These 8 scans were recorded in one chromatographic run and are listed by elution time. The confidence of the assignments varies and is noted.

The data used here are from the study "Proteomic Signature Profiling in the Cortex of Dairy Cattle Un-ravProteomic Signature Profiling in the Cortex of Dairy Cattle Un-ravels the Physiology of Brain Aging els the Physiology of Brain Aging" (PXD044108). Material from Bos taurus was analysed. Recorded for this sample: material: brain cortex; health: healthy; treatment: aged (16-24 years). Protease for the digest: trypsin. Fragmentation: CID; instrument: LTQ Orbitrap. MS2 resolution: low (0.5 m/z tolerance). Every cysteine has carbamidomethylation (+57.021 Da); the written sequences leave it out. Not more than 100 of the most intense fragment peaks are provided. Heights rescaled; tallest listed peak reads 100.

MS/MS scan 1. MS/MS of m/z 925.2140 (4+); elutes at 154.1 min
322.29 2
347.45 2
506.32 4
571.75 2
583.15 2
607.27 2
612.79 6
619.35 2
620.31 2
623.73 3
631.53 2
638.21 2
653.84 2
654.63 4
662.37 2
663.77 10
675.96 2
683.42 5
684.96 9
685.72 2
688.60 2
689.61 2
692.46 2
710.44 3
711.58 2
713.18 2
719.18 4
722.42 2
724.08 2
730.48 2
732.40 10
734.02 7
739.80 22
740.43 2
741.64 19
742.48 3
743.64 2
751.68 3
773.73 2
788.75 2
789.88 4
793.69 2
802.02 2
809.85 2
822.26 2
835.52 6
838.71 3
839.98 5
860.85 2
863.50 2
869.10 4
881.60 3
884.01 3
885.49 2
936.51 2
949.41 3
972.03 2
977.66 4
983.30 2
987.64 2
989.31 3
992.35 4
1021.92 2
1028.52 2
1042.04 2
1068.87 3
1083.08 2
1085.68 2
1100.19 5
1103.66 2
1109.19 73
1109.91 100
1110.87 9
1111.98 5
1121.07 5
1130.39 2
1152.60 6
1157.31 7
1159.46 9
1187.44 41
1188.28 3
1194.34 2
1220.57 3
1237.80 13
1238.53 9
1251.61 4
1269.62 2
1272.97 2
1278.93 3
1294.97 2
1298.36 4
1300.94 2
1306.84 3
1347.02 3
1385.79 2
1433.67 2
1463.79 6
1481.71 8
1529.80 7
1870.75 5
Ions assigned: b3+ (322.29), b5+ (506.32), b12++ (663.77), y12-H2O++ (684.96), b14-H2O++ (732.40), y19+++ (739.80), b14++ (741.64), b15++ (789.88), y19++ (1109.19), y21++ (1187.44), y22++ (1237.80), b14-H2O+ (1463.79), b14+ (1481.71)
Top hit: AIHIALDCCGLTGVPEQFLTDTCPPKN[+0.9840]LIDSLK
Certainty: 70%
Not ruled out: AIHIALDCCGLTGVPEQ[+0.9840]FLTDTCPPKNLIDSLK, probability 20%
Same sequence; the site is what is uncertain.

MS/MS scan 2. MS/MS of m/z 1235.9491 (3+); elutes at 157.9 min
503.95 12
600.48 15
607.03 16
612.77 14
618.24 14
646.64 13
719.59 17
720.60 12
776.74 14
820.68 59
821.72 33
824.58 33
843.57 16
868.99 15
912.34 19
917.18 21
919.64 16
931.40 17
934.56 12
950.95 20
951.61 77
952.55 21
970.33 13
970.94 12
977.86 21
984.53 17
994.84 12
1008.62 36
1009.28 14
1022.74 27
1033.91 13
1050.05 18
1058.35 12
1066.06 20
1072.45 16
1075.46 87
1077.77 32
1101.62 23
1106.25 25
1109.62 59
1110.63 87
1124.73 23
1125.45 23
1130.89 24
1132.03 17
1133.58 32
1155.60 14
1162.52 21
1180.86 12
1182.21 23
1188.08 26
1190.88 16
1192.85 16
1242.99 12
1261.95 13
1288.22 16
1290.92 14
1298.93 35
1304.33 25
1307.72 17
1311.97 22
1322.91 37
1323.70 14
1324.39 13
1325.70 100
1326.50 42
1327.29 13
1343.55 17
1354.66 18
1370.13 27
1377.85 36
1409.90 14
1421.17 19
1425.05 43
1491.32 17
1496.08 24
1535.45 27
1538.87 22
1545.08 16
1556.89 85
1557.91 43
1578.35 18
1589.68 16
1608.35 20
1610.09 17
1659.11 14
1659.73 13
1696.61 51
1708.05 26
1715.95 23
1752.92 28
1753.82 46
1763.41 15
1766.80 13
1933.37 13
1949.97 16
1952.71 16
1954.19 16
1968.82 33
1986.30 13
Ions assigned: y5-H2O+ (600.48), y6+ (719.59), y7+ (820.68), y7+ isotope (821.72), y8+ or b9+ (951.61), y18++ (977.86), y27+++ (994.84), y9+ (1022.74), y20++ (1075.46), b20++ (1106.25), y10+ (1109.62), y22++ (1192.85), y12-H2O+ (1307.72), b12+ (1322.91), y12+ (1325.70), b13+ (1409.90), y13+ (1425.05), y27++ (1491.32), b14-H2O+ (1538.87), b29++ (1545.08), b14+ (1556.89), b14+ isotope (1557.91), b31++ (1659.73), y31++ (1696.61), b32++ (1715.95), b16+ (1752.92), y16+ (1753.82), y18+ (1954.19)
Top hit: GQEPPTDILKQDSFPVSLEQ[+0.9840]AVTDSAMTTQTLEK
Certainty: 80%
Not ruled out: GQEPPTDILKQ[+0.9840]DSFPVSLEQAVTDSAMTTQTLEK, probability 5%
Same sequence; the site is what is uncertain.

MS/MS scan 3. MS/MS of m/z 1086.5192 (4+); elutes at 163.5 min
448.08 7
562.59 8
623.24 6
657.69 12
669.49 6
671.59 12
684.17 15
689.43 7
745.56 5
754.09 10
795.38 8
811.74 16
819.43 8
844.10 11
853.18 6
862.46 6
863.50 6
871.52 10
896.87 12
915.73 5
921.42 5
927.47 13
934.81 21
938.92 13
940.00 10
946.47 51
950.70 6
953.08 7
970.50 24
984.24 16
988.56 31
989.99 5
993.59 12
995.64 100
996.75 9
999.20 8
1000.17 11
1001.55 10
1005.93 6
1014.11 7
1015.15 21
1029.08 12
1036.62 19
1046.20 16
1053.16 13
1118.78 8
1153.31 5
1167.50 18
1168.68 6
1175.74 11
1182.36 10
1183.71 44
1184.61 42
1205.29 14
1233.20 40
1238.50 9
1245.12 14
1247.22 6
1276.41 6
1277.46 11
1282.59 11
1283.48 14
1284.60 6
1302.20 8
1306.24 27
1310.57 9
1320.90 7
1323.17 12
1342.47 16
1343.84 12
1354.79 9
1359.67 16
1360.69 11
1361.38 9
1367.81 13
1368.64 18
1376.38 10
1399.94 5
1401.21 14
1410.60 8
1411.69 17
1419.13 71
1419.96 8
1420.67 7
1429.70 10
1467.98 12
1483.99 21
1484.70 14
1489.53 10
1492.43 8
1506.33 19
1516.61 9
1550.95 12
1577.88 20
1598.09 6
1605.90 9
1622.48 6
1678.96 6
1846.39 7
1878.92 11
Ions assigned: b6-NH3+ (689.43), b14++ (754.09), b16++ (853.18), y16++ (862.46), y26+++ (946.47), y18++ (993.59), y27+++ (995.64), y21++ (1167.50), y11+ (1183.71), y22++ (1233.20), b23++ (1245.12), y36+++ (1306.24), b24++ (1310.57), b13+ (1359.67), b13+ isotope (1360.69), b25++ (1361.38), y26++ (1419.13), y29++ (1577.88), y15-NH3+ (1605.90), b18+ (1878.92)
Top hit: QIADFMASTSHAVFPTSSMNFSMMTPINDLHTADSLN[+0.9840]LAK
Certainty: 35%
Not ruled out: QIADFMASTSHAVFPTSSMNFSMMTPIN[+0.9840]DLHTADSLNLAK, probability 25%; QIADFMASTSHAVFPTSSMNFSMMTPINDLHTADSLNLAK at M+1, probability 5%; QIADFMASTSHAVFPTSSMN[+0.9840]FSMMTPINDLHTADSLNLAK, probability 5%

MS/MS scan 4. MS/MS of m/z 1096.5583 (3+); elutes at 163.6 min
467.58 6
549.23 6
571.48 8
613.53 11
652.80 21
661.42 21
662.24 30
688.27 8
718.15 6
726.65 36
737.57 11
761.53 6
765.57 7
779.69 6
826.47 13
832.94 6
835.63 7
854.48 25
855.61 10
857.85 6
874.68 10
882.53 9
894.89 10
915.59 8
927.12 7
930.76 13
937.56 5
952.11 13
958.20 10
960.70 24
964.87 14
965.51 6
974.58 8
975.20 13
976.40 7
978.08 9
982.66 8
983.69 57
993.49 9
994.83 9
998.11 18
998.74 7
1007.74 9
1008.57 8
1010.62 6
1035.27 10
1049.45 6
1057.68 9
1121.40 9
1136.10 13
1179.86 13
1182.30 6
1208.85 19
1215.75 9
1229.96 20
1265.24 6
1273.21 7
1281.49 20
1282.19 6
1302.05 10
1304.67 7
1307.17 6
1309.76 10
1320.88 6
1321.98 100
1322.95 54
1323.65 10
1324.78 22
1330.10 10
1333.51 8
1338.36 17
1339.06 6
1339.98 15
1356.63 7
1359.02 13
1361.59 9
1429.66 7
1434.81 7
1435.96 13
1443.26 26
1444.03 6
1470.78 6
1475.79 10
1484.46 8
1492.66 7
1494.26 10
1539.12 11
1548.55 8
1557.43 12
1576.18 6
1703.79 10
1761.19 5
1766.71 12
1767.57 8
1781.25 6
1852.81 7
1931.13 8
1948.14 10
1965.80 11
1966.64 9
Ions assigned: y12++ (718.15), y6+ (726.65), y7+ (854.48), y7+ isotope (855.61), b16-H2O++ (874.68), b17++ (927.12), b9+ (930.76), y8+ (982.66), b18++ (983.69), b12+ (1229.96), b23++ (1281.49), y11+ (1321.98), y11+ isotope (1322.95), b24++ (1338.36), b13+ (1359.02), b26++ (1443.26), b18-H2O+ (1948.14)
Top hit: KLDLDNSGSLSVEEFMSLPELQQNPLVQR at M+1
Certainty: 80%
Not ruled out: KLDLDNSGSLSVEEFMSLPELQ[+0.9840]QNPLVQR, probability 5%

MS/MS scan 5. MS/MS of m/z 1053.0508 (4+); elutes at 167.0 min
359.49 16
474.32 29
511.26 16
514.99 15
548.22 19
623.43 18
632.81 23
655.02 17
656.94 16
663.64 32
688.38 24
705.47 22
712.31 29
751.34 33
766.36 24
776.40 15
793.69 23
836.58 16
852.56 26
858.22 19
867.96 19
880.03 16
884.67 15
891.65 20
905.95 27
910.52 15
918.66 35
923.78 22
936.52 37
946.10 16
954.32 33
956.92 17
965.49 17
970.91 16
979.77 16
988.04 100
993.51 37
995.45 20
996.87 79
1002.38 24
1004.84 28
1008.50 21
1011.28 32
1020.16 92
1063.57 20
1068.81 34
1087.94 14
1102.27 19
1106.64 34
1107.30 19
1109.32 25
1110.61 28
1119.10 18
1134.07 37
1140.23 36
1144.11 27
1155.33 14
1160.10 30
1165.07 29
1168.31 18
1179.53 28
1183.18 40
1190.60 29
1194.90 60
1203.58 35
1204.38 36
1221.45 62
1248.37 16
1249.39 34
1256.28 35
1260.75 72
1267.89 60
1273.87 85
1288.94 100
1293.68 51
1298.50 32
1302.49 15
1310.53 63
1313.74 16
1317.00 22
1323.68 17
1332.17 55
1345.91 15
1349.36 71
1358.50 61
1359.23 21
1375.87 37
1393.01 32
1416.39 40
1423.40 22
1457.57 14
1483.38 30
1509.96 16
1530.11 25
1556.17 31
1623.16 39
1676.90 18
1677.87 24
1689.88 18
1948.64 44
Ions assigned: y5+ (548.22), y11++ (632.81), b7+ (751.34), y7+ (776.40), b8+ (852.56), y15++ (867.96), y8+ (891.65), b26+++ (905.95), b9+ (965.49), b20++ (995.45), a10+ (1008.50), b31+++ (1106.64), b22++ (1109.32), y19++ (1110.61), y20++ (1160.10), y21++ (1203.58), b36+++ (1273.87), y23++ (1288.94), b37+++ (1317.00), y24++ (1332.17), b13+ (1345.91), b26++ (1358.50), y25++ (1375.87), y26-H2O++ (1423.40), b17+ (1689.88)
Top hit: AVDHINTTIAPVLISSGLSVVEQEKLDNLM[+15.9949]LDLDGTENK at M+1
Certainty: 85%
Not ruled out: -
Order not shown by the fragments: A1-T7, A10-L13, V21-E22, Q23-E24, K25-L26, D27-N28, L29-L31, L33-D34, G35-T36, N38-K39

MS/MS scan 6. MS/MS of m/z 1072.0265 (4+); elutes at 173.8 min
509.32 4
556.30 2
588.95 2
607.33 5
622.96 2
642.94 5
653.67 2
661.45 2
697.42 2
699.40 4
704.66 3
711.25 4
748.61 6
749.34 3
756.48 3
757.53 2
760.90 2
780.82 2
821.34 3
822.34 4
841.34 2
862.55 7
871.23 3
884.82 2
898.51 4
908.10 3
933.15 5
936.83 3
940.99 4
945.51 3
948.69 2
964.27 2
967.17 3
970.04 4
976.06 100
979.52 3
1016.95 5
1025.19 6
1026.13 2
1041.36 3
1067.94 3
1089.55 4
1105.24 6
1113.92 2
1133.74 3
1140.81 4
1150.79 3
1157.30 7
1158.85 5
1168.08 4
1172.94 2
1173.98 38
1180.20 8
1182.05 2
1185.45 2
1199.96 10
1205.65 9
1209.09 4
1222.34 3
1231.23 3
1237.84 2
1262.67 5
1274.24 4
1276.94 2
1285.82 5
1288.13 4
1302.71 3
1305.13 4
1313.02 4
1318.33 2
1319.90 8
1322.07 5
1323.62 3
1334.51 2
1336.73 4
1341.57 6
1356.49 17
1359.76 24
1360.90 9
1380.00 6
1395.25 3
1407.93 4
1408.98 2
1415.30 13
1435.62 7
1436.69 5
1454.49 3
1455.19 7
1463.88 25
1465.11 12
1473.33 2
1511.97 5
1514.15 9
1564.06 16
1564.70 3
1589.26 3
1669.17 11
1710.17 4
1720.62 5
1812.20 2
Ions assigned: y6+ (661.45), b5-H2O+ (711.25), y25+++ (976.06), b29-H2O+++ or b29-NH3+++ (1173.98), b21++ (1322.07), b11-H2O+ (1341.57), b34+++ (1356.49), b11+ (1359.76), b11+ isotope (1360.90), y26++ (1514.15), b25++ (1564.06), b27++ (1669.17)
Top hit: DYWTYHGSFTTPPCEECIVWLLLKEPITVSSDQIAK at M+1
Certainty: 90%
Not ruled out: DYWTYHGSFTTPPCEECIVWLLLKEPITVSSDQ[+0.9840]IAK, probability 10%
A deamidated peptide is hard to tell from a heavier isotope of the unmodified one.
Order not shown by the fragments: D1-T10, P12-L21, L22-E25, P26-I27, T28-S30, S31-I34, A35-K36

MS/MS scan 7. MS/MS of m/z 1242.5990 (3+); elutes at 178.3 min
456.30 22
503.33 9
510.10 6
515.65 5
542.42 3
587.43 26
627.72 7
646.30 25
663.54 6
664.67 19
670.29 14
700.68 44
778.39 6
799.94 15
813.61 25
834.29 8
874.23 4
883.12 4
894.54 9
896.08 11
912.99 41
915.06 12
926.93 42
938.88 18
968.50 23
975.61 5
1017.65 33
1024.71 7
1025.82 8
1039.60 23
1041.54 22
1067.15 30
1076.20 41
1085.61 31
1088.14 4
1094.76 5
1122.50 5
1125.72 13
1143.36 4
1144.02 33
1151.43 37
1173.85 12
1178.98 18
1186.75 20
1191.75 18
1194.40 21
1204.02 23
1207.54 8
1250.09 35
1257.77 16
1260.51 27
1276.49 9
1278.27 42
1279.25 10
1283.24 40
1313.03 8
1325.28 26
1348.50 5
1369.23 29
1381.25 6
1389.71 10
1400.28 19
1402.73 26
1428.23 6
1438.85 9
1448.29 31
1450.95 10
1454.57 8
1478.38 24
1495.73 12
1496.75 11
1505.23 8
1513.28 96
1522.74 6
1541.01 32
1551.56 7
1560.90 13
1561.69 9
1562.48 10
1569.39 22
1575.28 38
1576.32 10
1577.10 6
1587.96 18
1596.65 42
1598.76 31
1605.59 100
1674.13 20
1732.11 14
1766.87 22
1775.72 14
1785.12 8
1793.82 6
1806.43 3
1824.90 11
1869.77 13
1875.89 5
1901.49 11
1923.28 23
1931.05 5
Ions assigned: y5+ (587.43), y6+ (700.68), y7+ (813.61), b15++ (912.99), y8+ (926.93), b17-H2O++ (1017.65), y9-NH3+ (1024.71), b18++ (1076.20), b22-H2O++ (1283.24), y12+ (1313.03), b24++ (1400.28), y13+ (1428.23), b26++ (1513.28), y14+ (1575.28), y14+ isotope (1576.32), b28-H2O++ (1596.65), b28++ (1605.59), y15+ (1674.13), b15+ (1824.90), y17+ (1901.49)
Top hit: EIYCHMTCATDTNNIQVVFDAVTDIIIANNLR at M+1
Certainty: 70%
Not ruled out: EIYCHMTCATDTN[+0.9840]NIQVVFDAVTDIIIANNLR, probability 5%; EIYCHMTCATDTNNIQ[+0.9840]VVFDAVTDIIIANNLR, probability 5%

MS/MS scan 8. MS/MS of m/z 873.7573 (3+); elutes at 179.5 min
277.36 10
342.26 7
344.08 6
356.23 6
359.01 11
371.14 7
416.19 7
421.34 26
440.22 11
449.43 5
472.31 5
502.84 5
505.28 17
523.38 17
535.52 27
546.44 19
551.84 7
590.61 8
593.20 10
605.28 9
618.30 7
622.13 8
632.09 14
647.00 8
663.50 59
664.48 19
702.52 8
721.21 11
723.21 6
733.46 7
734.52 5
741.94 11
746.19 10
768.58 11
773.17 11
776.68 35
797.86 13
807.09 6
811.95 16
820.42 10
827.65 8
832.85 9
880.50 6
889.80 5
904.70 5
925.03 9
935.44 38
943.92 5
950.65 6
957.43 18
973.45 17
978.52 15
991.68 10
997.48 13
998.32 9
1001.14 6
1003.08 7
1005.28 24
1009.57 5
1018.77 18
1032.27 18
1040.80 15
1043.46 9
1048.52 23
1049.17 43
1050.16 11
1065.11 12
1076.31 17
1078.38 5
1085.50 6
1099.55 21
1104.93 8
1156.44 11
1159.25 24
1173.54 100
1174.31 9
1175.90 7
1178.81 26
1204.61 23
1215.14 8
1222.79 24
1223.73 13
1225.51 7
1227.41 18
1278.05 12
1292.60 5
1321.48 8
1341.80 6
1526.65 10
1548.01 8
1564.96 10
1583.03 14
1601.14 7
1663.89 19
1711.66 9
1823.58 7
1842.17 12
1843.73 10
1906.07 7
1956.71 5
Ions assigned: y3+ (421.34), b4-H2O+ or b8++ (505.28), b4+ (523.38), y4+ (535.52), y5+ (663.50), y5+ isotope (664.48), b6+ (733.46), y6+ (776.68), b7+ (880.50), y7+ (889.80), b8-H2O+ or y16-H2O++ (991.68), b8+ (1009.57), y8+ (1018.77), b17++ (1043.46), y17++ (1049.17), b19++ (1173.54), y10+ (1278.05)
Top hit: SCFQPLFQ[+0.9840]FADMQEIIQNFVR
Certainty: 85%
Not ruled out: SCFQPLFQFADMQEIIQNFVR at M+1, probability 10%
A deamidated peptide is hard to tell from a heavier isotope of the unmodified one.
Precursor mass error: +7.7 ppm
Order not shown by the fragments: S1-Q4, P5-L6, F9-D11, M12-Q13, V20-R21